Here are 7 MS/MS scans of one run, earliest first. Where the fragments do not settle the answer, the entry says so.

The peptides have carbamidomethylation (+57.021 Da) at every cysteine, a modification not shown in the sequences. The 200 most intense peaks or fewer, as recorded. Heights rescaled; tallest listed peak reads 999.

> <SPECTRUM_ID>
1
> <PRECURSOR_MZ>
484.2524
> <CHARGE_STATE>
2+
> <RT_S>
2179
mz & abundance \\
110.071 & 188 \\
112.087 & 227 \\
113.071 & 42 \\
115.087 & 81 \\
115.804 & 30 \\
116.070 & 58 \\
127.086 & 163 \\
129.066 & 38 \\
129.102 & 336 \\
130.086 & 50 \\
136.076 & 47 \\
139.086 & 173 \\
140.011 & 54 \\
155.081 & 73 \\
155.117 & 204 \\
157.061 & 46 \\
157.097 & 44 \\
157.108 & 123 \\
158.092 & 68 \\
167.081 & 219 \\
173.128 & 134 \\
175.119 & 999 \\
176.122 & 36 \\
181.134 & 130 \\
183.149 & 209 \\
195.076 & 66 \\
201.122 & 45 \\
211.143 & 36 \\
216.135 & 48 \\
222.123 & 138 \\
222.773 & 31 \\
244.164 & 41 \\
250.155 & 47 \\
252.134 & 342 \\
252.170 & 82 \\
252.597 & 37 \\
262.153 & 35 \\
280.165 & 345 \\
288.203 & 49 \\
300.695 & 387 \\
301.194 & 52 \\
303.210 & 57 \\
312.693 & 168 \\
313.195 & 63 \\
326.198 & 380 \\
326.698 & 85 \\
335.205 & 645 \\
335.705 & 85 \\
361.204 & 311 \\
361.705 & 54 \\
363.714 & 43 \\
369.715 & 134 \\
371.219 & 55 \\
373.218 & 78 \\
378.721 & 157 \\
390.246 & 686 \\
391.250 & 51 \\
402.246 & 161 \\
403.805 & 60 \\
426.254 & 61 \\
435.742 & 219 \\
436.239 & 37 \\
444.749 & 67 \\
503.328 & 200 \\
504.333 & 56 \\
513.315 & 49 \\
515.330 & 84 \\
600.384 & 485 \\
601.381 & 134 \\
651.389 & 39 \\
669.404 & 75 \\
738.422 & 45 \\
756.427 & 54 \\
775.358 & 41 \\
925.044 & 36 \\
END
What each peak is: 175.12: y1; 303.21: y2; 390.25: y3; 503.33: y4; 252.17: y4^2; 600.38: y5; 300.70: y5^2; 201.12: b2; 157.11: y1-H2O; 158.09: y1-NH3; 373.22: y3-NH3; 669.40: y6-H3PO4; 335.21: y6-H3PO4^2; 756.43: y7-H3PO4; 378.72: y7-H3PO4^2; 173.13: a2; 183.15: internal-PI-CO; 211.14: internal-PI; 216.14: internal-SK; 112.09: immonium R-NH3; 176.12: y1 M+1; 301.19: y5^2 M+1; 335.71: y6-H3PO4^2 M+1; 391.25: y3 M+1; 504.33: y4 M+1
Proposed peptide: LSS[Phospho]PISKR
Conf.: 99%
Mods: phosphorylation on S3
Formula: C38H71N12O15P

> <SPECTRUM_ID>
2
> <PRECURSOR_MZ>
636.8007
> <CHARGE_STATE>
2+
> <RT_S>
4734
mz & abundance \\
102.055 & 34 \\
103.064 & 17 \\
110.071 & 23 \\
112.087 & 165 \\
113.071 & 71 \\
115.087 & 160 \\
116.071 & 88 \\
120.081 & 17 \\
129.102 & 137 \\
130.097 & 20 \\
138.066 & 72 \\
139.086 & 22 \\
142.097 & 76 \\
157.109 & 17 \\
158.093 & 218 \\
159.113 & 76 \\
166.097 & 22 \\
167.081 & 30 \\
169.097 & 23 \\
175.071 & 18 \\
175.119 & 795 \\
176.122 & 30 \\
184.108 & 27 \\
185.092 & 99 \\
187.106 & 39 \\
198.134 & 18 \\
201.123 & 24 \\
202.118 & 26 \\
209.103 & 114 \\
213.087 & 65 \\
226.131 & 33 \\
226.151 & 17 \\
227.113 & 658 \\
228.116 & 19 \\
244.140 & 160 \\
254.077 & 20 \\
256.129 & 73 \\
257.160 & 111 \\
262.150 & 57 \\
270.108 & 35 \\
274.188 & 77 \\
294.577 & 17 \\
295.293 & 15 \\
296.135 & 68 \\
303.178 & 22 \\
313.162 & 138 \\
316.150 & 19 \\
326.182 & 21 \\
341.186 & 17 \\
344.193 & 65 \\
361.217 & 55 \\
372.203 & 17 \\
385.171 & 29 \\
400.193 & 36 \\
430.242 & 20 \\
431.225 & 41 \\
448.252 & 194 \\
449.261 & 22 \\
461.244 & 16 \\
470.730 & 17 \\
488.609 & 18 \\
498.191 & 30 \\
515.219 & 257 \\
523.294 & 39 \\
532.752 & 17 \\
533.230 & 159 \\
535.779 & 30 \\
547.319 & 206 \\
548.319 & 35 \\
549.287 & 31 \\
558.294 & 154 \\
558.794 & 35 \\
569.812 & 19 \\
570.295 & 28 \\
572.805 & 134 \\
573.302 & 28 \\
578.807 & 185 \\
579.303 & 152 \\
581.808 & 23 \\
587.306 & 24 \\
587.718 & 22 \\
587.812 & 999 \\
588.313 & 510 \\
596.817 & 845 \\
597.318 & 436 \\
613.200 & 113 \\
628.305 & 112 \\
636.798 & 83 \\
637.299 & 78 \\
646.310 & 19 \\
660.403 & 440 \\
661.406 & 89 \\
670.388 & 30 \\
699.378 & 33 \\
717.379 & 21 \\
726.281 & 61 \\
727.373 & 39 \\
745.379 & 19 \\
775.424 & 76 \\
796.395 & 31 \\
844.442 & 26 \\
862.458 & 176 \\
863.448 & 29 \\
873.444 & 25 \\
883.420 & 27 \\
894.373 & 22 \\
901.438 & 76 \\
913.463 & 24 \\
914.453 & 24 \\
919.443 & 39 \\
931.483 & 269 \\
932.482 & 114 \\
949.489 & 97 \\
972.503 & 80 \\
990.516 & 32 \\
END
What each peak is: 175.12: y1; 274.19: y2; 361.22: y3; 448.25: y4; 547.32: y5; 660.40: y6; 775.42: y7; 862.46: y8; 244.14: b2; 613.20: b5; 726.28: b6; 157.11: y1-H2O; 158.09: y1-NH3; 257.16: y2-NH3; 344.19: y3-NH3; 430.24: y4-H2O; 431.23: y4-NH3; 844.44: y8-H2O; 931.48: y9-H3PO4; 226.13: b2-H2O; 227.11: b2-NH3; 313.16: b3-H3PO4; 400.19: b4-H3PO4; 515.22: b5-H3PO4; 628.31: b6-H3PO4; 727.37: b7-H3PO4; 894.37: b8-H2O; 901.44: b9-H3PO4; 587.81: precursor-H3PO4^2; 636.80: precursor^2; 159.11: internal-VS-CO; 169.10: internal-VS-H2O; 175.07: internal-SS; 187.11: internal-VS; 316.15: internal-SDI; 112.09: immonium R-NH3; 176.12: y1 M+1; 228.12: b2-NH3 M+1; 548.32: y5 M+1; 588.31: precursor-H3PO4^2 M+1; 637.30: precursor^2 M+1; 661.41: y6 M+1; 932.48: y9-H3PO4 M+1
Proposed peptide: SRS[Phospho]SDIVSSVR
Conf.: 98%
Mods: phosphorylation on S3
Formula: C47H86N17O22P

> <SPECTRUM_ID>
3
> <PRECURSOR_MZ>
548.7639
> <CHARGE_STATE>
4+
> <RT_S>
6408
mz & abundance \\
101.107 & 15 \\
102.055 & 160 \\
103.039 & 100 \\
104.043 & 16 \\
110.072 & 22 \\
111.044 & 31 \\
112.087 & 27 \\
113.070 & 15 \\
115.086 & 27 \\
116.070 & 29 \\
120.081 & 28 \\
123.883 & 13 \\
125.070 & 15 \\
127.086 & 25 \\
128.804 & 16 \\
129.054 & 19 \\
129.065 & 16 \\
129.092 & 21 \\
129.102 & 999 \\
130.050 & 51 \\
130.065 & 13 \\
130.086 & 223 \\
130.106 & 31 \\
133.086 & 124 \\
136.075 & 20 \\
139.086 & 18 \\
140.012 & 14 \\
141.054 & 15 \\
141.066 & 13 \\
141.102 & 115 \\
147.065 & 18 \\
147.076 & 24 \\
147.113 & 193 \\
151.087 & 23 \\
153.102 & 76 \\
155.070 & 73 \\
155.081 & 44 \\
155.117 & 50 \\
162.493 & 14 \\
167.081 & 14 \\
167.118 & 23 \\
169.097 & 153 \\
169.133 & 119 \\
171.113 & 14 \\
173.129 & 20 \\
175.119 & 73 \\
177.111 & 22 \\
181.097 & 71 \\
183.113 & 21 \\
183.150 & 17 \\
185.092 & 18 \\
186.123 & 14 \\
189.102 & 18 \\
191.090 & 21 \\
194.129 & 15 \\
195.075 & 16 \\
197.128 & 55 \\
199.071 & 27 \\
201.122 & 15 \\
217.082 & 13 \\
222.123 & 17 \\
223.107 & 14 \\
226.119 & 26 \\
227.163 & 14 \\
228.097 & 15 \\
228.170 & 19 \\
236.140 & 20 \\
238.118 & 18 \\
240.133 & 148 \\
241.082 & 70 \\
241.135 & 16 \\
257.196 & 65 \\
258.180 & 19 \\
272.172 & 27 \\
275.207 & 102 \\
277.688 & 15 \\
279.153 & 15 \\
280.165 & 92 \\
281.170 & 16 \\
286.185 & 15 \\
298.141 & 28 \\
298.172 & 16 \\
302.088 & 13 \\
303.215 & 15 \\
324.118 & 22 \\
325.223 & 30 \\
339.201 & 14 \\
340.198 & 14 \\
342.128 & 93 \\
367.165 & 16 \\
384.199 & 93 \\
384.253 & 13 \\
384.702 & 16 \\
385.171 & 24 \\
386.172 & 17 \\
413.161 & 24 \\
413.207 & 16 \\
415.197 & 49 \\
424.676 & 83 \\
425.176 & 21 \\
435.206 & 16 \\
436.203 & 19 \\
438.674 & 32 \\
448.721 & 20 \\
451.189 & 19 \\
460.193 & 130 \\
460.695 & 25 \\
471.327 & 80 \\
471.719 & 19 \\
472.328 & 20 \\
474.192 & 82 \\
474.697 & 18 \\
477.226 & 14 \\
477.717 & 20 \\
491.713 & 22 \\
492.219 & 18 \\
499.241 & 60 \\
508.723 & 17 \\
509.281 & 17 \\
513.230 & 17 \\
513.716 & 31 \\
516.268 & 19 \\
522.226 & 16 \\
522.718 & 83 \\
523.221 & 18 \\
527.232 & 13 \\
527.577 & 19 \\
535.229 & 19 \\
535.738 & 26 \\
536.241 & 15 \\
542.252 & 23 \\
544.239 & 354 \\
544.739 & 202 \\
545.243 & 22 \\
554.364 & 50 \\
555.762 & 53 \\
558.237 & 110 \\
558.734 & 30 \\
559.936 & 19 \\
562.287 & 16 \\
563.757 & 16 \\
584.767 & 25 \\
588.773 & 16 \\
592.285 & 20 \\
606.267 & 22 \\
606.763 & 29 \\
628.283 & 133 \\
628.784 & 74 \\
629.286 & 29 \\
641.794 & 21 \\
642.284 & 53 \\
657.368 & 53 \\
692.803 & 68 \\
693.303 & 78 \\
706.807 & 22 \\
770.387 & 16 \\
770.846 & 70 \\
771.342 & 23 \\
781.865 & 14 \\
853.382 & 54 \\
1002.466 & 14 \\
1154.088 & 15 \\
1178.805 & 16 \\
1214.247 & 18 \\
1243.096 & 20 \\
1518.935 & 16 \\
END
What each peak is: 147.11: y1; 275.21: y2; 471.33: y4; 770.85: b16^2; 129.10: y1-H2O; 130.09: y1-NH3; 257.20: y2-H2O; 258.18: y2-NH3; 554.36: y5-H3PO4; 277.69: y5-H3PO4^2; 199.07: b2-H3PO4; 140.01: a1; 101.11: immonium K; 102.06: immonium E; 472.33: y4 M+1; 771.34: b16^2 M+1
Proposed peptide: S[Phospho]ETAPAAPAAPAPAEKT[Phospho]PVKK
Conf.: 70%
Lower-ranked matches: SET[Phospho]APAAPAAPAPAEKT[Phospho]PVKK (15%)
Positional isomers that this scan does not fully resolve.

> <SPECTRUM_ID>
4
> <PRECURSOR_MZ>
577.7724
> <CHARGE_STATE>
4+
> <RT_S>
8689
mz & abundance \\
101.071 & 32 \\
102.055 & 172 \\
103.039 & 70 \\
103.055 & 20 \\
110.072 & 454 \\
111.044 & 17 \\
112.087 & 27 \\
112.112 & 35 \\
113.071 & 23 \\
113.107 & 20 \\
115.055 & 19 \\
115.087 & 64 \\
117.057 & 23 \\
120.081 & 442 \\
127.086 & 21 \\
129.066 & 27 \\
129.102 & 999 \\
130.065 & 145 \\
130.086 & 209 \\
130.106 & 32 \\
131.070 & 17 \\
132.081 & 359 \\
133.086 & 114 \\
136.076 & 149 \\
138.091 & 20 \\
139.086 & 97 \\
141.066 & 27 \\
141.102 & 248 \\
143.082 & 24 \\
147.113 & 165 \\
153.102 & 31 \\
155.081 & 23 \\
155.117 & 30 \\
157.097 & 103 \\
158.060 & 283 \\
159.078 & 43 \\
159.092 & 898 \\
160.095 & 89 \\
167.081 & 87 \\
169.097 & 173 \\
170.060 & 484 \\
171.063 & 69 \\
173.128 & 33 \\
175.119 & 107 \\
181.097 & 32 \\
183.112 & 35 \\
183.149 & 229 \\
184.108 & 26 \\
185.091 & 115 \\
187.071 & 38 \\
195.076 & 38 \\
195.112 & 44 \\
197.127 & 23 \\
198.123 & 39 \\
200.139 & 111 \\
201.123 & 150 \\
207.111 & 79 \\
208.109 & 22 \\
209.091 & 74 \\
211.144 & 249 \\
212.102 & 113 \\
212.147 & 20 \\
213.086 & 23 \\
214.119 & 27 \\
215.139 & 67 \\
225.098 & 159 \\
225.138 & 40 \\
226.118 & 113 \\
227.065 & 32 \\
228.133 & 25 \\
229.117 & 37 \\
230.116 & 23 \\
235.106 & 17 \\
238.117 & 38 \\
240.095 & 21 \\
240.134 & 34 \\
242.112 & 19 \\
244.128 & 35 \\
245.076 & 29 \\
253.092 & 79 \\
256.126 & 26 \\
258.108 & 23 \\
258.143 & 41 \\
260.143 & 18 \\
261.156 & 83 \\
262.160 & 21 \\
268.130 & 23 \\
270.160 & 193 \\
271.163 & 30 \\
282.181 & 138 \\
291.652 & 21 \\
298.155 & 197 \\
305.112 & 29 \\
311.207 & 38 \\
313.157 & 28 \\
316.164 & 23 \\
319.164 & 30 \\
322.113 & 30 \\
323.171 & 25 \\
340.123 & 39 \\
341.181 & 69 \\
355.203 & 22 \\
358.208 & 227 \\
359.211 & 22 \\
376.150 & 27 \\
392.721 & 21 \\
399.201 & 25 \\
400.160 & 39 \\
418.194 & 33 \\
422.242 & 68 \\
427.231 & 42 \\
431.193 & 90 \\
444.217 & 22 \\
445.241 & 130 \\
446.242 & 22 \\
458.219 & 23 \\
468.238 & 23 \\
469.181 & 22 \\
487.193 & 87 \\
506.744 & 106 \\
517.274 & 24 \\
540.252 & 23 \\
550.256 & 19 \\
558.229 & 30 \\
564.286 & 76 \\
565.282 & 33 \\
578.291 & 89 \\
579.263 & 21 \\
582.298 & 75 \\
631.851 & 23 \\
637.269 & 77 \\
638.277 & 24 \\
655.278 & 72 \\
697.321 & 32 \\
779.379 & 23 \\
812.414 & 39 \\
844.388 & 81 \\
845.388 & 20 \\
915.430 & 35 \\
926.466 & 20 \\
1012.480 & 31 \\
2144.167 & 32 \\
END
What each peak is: 147.11: y1; 261.16: y2; 358.21: y3; 445.24: y4; 582.30: y5; 291.65: y5^2; 697.32: y6; 844.39: y7; 915.43: y8; 458.22: y8^2; 1012.48: y9; 506.74: y9^2; 444.22: b3; 129.10: y1-H2O; 130.09: y1-NH3; 244.13: y2-NH3; 341.18: y3-NH3; 427.23: y4-H2O; 214.12: y4-H2O^2; 564.29: y5-H2O; 298.16: b2-NH3; 316.16: internal-PAF; 322.11: internal-DHS-H2O; 340.12: internal-DHS; 400.16: internal-FDH; 431.19: internal-PAFD; 487.19: internal-FDHS; 655.28: internal-PAFDHS; 102.06: immonium E; 110.07: immonium H; 120.08: immonium F; 159.09: immonium W; 130.11: y1-H2O M+1; 160.10: immonium W M+1; 262.16: y2 M+1; 359.21: y3 M+1; 446.24: y4 M+1; 845.39: y7 M+1
Proposed peptide: WKELSKEDLS[Phospho]PAFDHSPNK
Conf.: 75%
Lower-ranked matches: WKELS[Phospho]KEDLSPAFDHSPNK (20%)
Positional isomers that this scan does not fully resolve.

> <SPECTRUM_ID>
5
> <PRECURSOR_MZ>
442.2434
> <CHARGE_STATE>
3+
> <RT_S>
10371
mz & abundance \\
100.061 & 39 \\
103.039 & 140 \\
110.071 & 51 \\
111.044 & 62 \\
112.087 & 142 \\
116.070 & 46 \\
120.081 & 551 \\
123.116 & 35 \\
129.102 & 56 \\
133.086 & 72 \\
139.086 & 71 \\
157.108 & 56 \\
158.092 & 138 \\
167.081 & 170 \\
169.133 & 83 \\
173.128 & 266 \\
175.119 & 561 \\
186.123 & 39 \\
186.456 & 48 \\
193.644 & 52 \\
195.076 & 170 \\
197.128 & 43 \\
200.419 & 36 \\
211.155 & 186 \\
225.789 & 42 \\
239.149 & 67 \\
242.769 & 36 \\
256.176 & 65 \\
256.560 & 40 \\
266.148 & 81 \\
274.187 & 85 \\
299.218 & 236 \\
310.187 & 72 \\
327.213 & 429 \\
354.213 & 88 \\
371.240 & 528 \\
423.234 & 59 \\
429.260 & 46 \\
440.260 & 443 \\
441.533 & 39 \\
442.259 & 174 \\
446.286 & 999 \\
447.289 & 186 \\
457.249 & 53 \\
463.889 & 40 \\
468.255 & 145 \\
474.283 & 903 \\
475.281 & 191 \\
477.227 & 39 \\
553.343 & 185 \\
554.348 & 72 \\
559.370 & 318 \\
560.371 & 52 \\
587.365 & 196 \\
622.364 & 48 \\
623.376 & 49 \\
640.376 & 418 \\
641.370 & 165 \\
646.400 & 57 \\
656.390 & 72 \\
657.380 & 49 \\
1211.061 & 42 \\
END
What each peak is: 175.12: y1; 274.19: y2; 371.24: y3; 186.12: y3^2; 256.18: b2; 327.21: b3; 474.28: b4; 587.37: b5; 157.11: y1-H2O; 158.09: y1-NH3; 354.21: y3-NH3; 440.26: y4-H3PO4; 553.34: y5-H3PO4; 640.38: y6-H3PO4; 239.15: b2-NH3; 120.08: b2-NH3^2; 310.19: b3-NH3; 656.39: b6-H2O; 299.22: a3; 446.29: a4; 559.37: a5; 169.13: internal-PV-CO; 197.13: internal-PV; 112.09: immonium R-NH3; 447.29: a4 M+1; 475.28: b4 M+1; 554.35: y5-H3PO4 M+1; 560.37: a5 M+1
Proposed peptide: RVAFISLS[Phospho]PVR
Conf.: 99%
Mods: phosphorylation on S8
Formula: C57H98N17O17P

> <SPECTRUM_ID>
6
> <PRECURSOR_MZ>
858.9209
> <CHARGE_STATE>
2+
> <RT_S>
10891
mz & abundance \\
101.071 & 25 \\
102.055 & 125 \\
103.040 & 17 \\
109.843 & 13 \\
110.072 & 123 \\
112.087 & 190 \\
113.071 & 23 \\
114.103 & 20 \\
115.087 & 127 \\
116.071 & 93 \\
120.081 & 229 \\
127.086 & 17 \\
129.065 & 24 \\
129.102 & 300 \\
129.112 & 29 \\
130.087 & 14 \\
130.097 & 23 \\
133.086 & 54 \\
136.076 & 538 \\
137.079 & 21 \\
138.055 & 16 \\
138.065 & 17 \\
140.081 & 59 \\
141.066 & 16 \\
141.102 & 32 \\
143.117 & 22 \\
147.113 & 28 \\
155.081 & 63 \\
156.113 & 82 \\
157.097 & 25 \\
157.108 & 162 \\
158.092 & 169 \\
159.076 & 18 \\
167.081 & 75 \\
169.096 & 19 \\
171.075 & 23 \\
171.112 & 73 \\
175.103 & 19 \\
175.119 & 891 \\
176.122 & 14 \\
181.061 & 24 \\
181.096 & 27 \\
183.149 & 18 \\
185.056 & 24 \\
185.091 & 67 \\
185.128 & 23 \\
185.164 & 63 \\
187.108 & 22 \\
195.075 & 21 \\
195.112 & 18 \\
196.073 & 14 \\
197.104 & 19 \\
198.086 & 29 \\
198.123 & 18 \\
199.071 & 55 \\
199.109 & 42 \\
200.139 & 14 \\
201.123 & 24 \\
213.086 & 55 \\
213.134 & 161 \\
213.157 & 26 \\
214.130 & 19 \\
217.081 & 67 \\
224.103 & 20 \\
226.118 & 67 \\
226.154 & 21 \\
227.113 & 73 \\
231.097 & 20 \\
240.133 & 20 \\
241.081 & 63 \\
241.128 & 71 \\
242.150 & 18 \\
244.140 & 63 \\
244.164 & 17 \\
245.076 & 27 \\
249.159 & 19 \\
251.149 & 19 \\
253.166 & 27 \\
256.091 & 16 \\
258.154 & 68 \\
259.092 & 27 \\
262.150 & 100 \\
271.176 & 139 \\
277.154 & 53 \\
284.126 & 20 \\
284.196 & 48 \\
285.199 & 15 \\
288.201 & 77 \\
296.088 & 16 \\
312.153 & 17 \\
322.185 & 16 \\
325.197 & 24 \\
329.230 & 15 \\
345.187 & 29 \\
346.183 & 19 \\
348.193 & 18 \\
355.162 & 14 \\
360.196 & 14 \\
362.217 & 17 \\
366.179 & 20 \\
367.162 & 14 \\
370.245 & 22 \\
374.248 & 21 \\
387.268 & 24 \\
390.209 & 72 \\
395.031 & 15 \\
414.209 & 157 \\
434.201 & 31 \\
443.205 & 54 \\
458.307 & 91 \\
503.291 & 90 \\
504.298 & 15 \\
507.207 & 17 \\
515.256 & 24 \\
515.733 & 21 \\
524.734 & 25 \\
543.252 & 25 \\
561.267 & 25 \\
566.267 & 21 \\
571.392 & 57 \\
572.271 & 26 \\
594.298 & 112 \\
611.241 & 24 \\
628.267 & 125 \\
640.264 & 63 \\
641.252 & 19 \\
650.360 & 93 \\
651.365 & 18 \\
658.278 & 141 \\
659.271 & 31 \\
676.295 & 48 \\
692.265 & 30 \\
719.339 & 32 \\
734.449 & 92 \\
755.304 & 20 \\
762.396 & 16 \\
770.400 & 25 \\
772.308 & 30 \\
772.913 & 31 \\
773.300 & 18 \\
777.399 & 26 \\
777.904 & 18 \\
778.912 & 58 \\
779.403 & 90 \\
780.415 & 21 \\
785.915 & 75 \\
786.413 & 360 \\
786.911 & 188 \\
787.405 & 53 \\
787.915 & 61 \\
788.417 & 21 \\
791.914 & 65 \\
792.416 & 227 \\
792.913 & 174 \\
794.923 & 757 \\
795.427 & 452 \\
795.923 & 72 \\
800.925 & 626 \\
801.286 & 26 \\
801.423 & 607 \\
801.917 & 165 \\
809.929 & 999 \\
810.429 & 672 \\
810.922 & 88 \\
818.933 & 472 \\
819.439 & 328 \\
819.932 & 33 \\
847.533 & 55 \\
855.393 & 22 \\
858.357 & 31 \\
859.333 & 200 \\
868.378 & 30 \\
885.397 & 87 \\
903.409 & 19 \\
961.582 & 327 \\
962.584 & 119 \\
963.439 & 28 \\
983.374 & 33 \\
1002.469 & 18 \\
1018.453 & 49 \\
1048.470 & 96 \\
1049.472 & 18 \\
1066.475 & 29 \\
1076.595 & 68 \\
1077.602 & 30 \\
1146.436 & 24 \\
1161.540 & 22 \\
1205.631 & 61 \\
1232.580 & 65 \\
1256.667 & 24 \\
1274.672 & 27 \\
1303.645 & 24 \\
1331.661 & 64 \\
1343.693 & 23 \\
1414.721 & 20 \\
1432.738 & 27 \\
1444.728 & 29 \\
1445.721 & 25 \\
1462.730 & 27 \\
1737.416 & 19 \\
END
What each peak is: 175.12: y1; 288.20: y2; 387.27: y3; 458.31: y4; 571.39: y5; 734.45: y6; 847.53: y7; 961.58: y8; 1076.60: y9; 1205.63: y10; 258.15: b2; 345.19: b3; 983.37: b8; 1146.44: b9; 157.11: y1-H2O; 158.09: y1-NH3; 271.18: y2-NH3; 370.25: y3-NH3; 1274.67: y11-H3PO4; 1462.73: y13-H3PO4; 241.13: b2-NH3; 414.21: b4-H3PO4; 543.25: b5-H3PO4; 658.28: b6-H3PO4; 772.31: b7-H3PO4; 885.40: b8-H3PO4; 443.21: b8-H3PO4^2; 1048.47: b9-H3PO4; 524.73: b9-H3PO4^2; 1161.54: b10-H3PO4; 1232.58: b11-H3PO4; 1331.66: b12-H3PO4; 1444.73: b13-H3PO4; 129.11: a1; 809.93: precursor-H3PO4^2; 143.12: internal-AV-CO; 171.11: internal-AV; 185.13: internal-LA; 185.16: internal-VL-CO; 213.16: internal-VL; 217.08: internal-ED-CO; 245.08: internal-ED; 249.16: internal-LY-CO; 277.15: internal-LY; 284.20: internal-LAV; 102.06: immonium E; 112.09: immonium R-NH3; 136.08: immonium Y; 137.08: immonium Y M+1; 176.12: y1 M+1; 285.20: internal-LAV M+1; 810.43: precursor-H3PO4^2 M+1; 962.58: y8 M+1; 1049.47: b9-H3PO4 M+1; 1077.60: y9 M+1; 1445.72: b13-H3PO4 M+1
Proposed peptide: RTSS[Phospho]EDNLYLAVLR
Conf.: 98%
Mods: phosphorylation on S4
Formula: C70H118N21O27P

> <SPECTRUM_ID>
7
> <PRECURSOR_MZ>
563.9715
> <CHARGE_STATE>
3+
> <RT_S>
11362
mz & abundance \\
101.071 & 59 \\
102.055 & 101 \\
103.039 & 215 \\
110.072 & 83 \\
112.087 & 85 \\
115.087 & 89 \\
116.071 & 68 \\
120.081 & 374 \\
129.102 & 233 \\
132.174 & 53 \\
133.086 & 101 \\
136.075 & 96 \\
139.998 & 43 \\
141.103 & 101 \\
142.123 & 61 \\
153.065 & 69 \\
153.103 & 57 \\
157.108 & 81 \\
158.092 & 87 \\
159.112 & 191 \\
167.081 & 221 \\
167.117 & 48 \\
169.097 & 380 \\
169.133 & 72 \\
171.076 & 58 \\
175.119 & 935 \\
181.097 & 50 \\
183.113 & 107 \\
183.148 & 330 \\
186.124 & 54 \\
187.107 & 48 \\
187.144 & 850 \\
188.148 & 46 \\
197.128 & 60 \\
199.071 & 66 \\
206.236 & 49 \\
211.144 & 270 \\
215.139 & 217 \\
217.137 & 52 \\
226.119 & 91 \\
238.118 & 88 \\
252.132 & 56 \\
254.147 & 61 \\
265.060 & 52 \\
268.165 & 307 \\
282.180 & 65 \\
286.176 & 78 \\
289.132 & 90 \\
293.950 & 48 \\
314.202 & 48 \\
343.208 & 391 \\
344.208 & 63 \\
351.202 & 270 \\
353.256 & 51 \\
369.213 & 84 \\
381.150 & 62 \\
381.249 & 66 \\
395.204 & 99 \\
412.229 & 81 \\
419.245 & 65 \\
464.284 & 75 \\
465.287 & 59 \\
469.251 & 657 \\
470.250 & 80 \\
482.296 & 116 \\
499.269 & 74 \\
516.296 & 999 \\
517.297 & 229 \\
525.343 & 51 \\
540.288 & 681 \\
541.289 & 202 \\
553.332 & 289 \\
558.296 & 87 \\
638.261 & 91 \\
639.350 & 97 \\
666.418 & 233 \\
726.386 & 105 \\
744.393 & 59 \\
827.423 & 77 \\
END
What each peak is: 175.12: y1; 343.21: y3; 638.26: y6; 211.14: b2; 282.18: b3; 381.25: b4; 482.30: b5; 666.42: b7; 157.11: y1-H2O; 158.09: y1-NH3; 412.23: y4-H3PO4; 469.25: y5-H3PO4; 540.29: y6-H3PO4; 639.35: y7-H3PO4; 726.39: y8-H3PO4; 499.27: y11-H3PO4^2; 464.28: b5-H2O; 183.15: a2; 353.26: a4; 558.30: precursor-NH3^3; 268.17: internal-PAV; 286.18: internal-TLA; 369.21: internal-PAVT; 553.33: internal-PAVTLA; 112.09: immonium R-NH3; 344.21: y3 M+1; 541.29: y6-H3PO4 M+1
Proposed peptide: IPAVTLAVTSVAGS[Phospho]PAR
Conf.: 99%
Mods: phosphorylation on S14
Formula: C71H125N20O25P

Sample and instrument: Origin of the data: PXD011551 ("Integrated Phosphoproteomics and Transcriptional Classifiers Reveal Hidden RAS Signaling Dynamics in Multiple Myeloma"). The sample was prepared from Homo sapiens. The sample: health: multiple myeloma; strain: MM.1S; extract: phosphopeptide enrichment (Fe3+-IMAC). The sample was digested using trypsin. Run on Q Exactive Plus, fragmented with HCD.